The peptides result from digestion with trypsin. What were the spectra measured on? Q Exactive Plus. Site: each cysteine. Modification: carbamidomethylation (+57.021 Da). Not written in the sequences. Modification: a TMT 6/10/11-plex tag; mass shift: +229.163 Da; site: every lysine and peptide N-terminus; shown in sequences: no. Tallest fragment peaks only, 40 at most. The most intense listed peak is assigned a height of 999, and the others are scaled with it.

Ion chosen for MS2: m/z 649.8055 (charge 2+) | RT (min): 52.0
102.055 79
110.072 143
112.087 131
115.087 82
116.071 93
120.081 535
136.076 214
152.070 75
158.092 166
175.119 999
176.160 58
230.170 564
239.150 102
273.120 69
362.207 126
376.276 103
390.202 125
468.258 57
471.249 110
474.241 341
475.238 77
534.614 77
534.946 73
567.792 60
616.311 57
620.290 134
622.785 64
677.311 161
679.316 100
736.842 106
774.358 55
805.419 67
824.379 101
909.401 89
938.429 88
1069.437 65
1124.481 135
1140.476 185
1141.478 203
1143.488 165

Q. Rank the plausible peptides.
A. CTEGFNADR, 99%

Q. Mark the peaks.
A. 102.055 [immonium E], 112.087 [immonium R-17], 120.081 [immonium F], 158.092 [y1-17], 175.119 [y1], 230.170 [tag ion], 273.120 [y2-17], 362.207 [a1], 390.202 [b1], 620.290 [b3], 677.311 [b4], 679.316 [y6], 824.379 [b5], 909.401 [y8], 938.429 [b6], 1124.481 [b8]

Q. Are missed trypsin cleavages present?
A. No missed sites.

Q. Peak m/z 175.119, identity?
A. At m/z 175.119: y1, corresponding to the last residue (R), charge 1+.